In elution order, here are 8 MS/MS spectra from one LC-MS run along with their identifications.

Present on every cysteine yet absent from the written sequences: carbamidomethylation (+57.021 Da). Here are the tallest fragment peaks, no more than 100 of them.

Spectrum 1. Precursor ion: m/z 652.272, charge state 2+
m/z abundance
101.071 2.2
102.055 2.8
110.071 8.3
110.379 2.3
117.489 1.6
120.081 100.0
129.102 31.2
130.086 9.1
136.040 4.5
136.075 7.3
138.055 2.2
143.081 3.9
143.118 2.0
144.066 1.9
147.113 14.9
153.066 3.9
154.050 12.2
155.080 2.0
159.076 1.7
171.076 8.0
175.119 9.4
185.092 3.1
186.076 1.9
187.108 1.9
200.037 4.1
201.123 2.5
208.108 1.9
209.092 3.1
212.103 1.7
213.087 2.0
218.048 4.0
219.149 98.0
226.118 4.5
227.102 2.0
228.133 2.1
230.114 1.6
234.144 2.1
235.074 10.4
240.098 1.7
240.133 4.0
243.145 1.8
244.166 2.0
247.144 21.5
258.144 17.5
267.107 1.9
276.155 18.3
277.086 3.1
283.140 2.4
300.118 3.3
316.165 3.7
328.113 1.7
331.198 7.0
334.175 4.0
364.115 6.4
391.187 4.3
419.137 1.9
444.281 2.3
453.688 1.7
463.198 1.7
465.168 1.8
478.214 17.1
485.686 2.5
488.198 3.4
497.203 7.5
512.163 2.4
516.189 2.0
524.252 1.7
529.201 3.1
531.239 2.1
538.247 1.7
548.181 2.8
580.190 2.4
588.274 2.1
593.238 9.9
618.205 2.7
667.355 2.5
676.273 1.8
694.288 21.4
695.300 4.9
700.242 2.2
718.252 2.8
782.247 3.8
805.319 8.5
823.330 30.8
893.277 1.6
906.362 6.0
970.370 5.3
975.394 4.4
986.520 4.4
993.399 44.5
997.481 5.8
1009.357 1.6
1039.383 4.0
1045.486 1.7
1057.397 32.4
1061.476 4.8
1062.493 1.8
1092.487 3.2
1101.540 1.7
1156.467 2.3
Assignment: FVSM[Oxidation]ETDSDEK
Confidence: near certain
Runners-up: -
Assigned peaks: 102.055: Imm-E, 120.081: Imm-F, 129.102: y1-H2O, 130.086: y1-NH3, 147.113: y1, 187.108: VS internal, 219.149: a2, 235.074: SM[Oxidation] internal, 247.144: b2, 258.144: y2-H2O, 276.155: y2, 277.086: M[Oxidation]E internal, 316.165: b3-H2O, 334.175: b3, 364.115: SM[Oxidation]E internal, 453.688: y8-CH4SO++, 463.198: b4-H2O, 465.168: SM[Oxidation]ET internal, 478.214: y4, 485.686: y8++, 497.203: y9-CH4SO++, 529.201: y9++, 593.238: y5, 676.273: y6-H2O, 694.288: y6, 805.319: y7-H2O, 823.330: y7, 906.362: y8-CH4SO, 970.370: y8, 993.399: y9-CH4SO, 1039.383: y9-H2O, 1057.397: y9, 1156.467: y10

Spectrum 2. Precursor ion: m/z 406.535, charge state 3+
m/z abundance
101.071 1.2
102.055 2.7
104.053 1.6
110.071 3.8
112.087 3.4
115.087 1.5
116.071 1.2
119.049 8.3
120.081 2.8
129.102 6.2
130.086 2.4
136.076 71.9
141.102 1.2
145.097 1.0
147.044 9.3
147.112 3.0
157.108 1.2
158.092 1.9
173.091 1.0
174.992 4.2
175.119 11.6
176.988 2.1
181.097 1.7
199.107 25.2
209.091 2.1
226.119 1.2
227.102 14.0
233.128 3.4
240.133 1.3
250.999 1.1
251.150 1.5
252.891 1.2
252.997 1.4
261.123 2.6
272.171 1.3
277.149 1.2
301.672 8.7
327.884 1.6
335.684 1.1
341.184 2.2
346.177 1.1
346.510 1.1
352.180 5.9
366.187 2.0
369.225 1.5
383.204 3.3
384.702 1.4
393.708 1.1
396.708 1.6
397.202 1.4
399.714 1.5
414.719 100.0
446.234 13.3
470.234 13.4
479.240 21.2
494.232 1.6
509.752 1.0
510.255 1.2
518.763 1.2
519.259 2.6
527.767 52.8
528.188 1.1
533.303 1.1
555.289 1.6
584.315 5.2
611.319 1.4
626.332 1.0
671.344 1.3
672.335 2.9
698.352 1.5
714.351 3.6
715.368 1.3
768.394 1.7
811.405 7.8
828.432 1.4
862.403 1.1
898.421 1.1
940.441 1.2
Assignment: YPEPERPSSR
Confidence: near certain
Runners-up: -
Assigned peaks: 102.055: Imm-E, 112.087: Imm-R-NH3, 136.076: Imm-Y, 157.108: y1-H2O, 158.092: y1-NH3, 175.119: y1, 199.107: PE-CO internal, 209.091: PE-H2O internal, 227.102: PE internal, 233.128: a2, 261.123: b2, 301.672: y5++, 352.180: y9+++, 383.204: PER internal, 414.719: y7++, 446.234: y4, 470.234: y8-H2O++, 479.240: y8++, 518.763: y9-H2O++, 519.259: y9-NH3++, 527.767: y9++, 714.351: y6-NH3, 811.405: y7-NH3, 828.432: y7, 940.441: y8-NH3

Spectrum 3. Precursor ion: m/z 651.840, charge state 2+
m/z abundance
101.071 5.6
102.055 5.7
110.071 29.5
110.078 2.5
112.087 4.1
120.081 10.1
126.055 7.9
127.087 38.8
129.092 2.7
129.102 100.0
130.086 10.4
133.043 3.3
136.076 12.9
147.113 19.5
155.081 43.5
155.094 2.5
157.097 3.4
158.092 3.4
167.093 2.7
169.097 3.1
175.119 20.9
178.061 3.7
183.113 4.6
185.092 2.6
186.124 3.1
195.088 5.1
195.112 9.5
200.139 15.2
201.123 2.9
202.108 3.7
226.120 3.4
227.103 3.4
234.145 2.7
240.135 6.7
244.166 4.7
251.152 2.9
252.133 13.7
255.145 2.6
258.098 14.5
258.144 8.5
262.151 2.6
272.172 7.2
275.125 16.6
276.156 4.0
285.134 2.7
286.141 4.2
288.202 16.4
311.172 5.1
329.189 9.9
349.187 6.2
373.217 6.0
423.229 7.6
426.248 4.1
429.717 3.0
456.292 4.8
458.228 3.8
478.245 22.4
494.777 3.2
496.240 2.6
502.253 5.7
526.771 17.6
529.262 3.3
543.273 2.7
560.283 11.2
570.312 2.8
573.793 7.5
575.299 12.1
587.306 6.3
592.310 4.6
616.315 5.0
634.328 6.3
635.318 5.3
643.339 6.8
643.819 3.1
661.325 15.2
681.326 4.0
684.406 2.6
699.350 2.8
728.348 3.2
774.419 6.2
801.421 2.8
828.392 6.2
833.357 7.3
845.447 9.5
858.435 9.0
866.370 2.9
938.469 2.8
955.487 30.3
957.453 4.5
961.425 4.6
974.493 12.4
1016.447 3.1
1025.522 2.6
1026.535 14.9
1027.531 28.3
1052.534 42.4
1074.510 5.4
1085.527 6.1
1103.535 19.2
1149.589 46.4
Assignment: AKEEAITHFEK
Confidence: near certain
Runners-up: -
Assigned peaks: 102.055: Imm-E, 110.071: Imm-H, 120.081: Imm-F, 129.102: y1-H2O, 130.086: y1-NH3, 147.113: y1, 183.113: b2-NH3, 200.139: b2, 258.144: y2-H2O, 276.156: y2, 311.172: b3-H2O, 423.229: y3, 458.228: b4, 529.262: b5, 543.273: y9-H2O++, 560.283: y4, 616.315: y10++, 661.325: y5, 774.419: y6, 845.447: y7, 957.453: y8-NH3, 974.493: y8, 1027.531: b9, 1085.527: y9-H2O, 1103.535: y9
Probably co-isolated: GPPPPPTASEPTR, charge 2, m/z 652.34; its peaks: 155.081: b2, 175.119: y1, 252.133: b3, 349.187: b4, 373.217: y3, 858.435: y8, 955.487: y9, 1052.534: y10, 1149.589: y11

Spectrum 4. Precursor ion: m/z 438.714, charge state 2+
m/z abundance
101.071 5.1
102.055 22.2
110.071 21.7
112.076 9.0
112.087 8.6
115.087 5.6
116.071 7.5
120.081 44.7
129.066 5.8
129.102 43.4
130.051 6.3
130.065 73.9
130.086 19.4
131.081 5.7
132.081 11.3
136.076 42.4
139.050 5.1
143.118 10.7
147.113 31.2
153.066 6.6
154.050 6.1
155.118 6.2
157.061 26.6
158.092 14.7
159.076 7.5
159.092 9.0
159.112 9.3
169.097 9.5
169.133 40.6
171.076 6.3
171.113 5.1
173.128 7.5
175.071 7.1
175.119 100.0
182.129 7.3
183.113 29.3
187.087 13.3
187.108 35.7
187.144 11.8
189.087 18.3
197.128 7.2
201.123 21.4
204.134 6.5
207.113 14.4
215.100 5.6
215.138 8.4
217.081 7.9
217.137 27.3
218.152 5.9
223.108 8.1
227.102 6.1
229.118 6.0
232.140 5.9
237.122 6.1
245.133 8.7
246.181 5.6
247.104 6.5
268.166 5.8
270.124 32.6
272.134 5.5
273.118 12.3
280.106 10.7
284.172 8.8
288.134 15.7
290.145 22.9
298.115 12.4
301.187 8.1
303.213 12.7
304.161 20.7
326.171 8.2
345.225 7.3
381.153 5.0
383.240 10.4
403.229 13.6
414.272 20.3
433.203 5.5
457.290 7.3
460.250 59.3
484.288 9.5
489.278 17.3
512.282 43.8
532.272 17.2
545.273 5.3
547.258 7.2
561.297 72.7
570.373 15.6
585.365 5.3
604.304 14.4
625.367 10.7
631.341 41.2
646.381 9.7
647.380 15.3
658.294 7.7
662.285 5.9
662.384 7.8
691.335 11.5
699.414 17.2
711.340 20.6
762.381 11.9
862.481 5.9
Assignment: EWTGIDR
Confidence: near certain
Runners-up: -
Assigned peaks: 102.055: a1, 112.087: Imm-R-NH3, 158.092: y1-NH3, 159.092: Imm-W, 175.119: y1, 272.134: y2-H2O, 273.118: y2-NH3, 288.134: a2, 290.145: y2, 298.115: b2-H2O, 403.229: y3, 460.250: y4, 561.297: y5

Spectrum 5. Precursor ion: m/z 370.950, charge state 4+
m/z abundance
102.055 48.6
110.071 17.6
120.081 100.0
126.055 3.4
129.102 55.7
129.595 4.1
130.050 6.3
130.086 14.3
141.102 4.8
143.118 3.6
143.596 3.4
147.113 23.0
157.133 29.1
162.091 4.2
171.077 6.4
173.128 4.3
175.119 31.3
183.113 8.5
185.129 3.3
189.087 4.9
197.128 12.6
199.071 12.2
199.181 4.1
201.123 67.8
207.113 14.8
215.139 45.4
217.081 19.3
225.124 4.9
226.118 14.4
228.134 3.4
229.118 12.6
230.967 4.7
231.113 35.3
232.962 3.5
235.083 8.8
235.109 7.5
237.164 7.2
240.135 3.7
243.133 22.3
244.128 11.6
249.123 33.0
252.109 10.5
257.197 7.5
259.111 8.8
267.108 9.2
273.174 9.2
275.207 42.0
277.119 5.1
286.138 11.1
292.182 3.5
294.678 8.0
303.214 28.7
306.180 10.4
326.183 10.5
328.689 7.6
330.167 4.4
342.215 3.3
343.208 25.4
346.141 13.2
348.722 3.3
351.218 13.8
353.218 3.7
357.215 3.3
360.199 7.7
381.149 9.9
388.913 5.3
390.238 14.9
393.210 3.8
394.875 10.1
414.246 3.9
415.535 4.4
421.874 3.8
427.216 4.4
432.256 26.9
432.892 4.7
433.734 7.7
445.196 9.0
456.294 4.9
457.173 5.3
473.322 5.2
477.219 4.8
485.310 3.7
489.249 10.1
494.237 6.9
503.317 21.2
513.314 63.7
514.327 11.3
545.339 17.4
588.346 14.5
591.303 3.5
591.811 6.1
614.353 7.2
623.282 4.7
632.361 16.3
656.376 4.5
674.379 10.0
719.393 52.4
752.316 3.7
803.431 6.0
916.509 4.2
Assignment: ALNHEIEELEKR
Confidence: near certain
Runners-up: -
Assigned peaks: 102.055: Imm-E, 110.071: Imm-H, 143.596: y2-NH3++, 157.133: a2, 175.119: y1, 185.129: b2, 273.174: y4++, 303.214: y2, 306.180: y7+++, 328.689: y5-H2O++, 393.210: y6-H2O++, 394.875: y9+++, 414.246: y3-H2O, 432.256: y3, 432.892: y10+++, 545.339: y4, 591.811: y9++, 656.376: y5-H2O, 674.379: y5, 803.431: y6, 916.509: y7
Probably co-isolated: IEFSELDKK, charge 3, m/z 370.20; its peaks: 147.113: y1, 243.133: b2, 275.207: y2, 390.238: y3, 503.317: y4, 632.361: y5, 719.393: y6

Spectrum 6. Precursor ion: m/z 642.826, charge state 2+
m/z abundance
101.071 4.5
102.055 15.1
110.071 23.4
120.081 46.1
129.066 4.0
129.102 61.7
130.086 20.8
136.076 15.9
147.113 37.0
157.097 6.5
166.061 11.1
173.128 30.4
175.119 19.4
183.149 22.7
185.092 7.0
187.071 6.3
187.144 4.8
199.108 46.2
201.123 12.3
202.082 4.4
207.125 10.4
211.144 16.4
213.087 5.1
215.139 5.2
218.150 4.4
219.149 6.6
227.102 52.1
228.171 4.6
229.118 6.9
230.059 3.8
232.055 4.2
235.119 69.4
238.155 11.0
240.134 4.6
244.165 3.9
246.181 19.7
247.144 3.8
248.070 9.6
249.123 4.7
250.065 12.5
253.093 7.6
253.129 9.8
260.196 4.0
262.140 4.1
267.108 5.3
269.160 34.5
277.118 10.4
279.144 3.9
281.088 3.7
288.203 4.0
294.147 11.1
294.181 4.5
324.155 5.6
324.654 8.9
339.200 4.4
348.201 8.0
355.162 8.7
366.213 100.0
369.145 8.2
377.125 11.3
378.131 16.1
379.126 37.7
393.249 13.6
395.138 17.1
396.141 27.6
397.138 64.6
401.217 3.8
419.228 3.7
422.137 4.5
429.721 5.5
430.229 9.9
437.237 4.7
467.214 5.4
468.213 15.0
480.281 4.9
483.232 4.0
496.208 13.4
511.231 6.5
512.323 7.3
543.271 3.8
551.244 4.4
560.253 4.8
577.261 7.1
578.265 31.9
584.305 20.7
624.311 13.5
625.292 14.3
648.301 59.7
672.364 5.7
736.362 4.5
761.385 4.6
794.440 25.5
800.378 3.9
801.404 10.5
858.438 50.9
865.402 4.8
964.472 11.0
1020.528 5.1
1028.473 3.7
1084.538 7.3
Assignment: SIPEPLPAADM[Oxidation]K
Confidence: near certain
Runners-up: -
Assigned peaks: 102.055: Imm-E, 129.102: y1-H2O, 130.086: y1-NH3, 147.113: y1, 173.128: a2, 201.123: b2, 277.118: y2-NH3, 294.147: y2, 324.654: y6++, 429.721: y8++, 551.244: y5, 584.305: y6-CH4SO, 648.301: y6, 761.385: y7, 794.440: y8-CH4SO, 858.438: y8, 1020.528: y10-CH4SO, 1084.538: y10

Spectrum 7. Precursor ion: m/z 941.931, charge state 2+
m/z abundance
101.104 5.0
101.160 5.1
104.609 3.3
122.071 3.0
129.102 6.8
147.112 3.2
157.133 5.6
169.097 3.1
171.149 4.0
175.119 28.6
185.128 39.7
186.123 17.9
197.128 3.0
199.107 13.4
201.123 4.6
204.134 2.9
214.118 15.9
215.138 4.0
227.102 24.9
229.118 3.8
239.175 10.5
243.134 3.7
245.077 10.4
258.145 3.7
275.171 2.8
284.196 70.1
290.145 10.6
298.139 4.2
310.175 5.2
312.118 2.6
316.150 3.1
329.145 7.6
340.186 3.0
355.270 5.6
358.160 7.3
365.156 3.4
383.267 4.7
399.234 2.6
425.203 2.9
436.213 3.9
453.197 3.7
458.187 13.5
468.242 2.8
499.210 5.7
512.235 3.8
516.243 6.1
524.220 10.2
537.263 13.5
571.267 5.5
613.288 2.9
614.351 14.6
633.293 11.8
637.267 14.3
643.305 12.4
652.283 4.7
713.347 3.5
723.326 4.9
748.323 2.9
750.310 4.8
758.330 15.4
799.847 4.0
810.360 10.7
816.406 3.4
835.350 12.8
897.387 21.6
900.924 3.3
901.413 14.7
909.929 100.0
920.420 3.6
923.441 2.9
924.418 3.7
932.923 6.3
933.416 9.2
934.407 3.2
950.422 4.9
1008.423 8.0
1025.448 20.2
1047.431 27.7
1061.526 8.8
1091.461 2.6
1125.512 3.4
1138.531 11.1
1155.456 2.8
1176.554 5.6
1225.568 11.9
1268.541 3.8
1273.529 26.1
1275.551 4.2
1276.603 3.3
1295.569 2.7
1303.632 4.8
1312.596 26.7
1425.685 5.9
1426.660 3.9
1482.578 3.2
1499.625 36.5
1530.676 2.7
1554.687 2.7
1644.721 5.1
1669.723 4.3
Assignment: NVDELSSLQSSADTSSSR
Confidence: very likely
Runners-up: -
Assigned peaks: 175.119: y1, 186.123: a2, 214.118: b2, 312.118: b3-NH3, 329.145: b3, 358.160: DEL internal, 436.213: y4, 458.187: b4, 537.263: y5, 571.267: b5, 613.288: y12++, 652.283: y6, 713.347: y14++, 723.326: y7, 810.360: y8, 897.387: y9, 932.923: precursor-H2O++, 933.416: precursor-NH3++, 1008.423: y10-NH3, 1025.448: y10, 1138.531: y11, 1225.568: y12, 1295.569: y13-NH3, 1312.596: y13, 1425.685: y14

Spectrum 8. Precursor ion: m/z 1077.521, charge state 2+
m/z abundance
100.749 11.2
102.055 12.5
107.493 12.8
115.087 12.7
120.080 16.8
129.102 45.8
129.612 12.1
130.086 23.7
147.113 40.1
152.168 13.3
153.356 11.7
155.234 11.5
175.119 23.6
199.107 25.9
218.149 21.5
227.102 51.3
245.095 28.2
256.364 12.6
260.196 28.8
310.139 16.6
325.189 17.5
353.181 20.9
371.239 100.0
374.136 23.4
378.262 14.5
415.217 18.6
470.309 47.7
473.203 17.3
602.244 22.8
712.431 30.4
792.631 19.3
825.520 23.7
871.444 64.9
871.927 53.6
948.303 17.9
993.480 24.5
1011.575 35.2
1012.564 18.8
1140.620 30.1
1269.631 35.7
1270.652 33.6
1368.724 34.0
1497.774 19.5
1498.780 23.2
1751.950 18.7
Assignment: GEPEPM[Oxidation]EVEEGELEIVPVR
Confidence: near certain
Runners-up: -
Assigned peaks: 102.055: Imm-E, 175.119: y1, 371.239: y3, 374.136: EPM[Oxidation] internal, 470.309: y4, 473.203: PM[Oxidation]EV internal, 602.244: PM[Oxidation]EVE internal, 712.431: y6, 825.520: y7, 871.444: y15++, 1011.575: y9, 1140.620: y10, 1368.724: y12, 1497.774: y13, 1498.780: y13 isotope

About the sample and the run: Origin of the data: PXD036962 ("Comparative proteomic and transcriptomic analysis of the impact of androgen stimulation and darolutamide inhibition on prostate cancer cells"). This sample is of Homo sapiens origin. Sample details: strain: VCaP; material: prostate cancer cell line. Protease for the digest: trypsin. Fragmentation was carried out by HCD, with Q Exactive Plus as the instrument.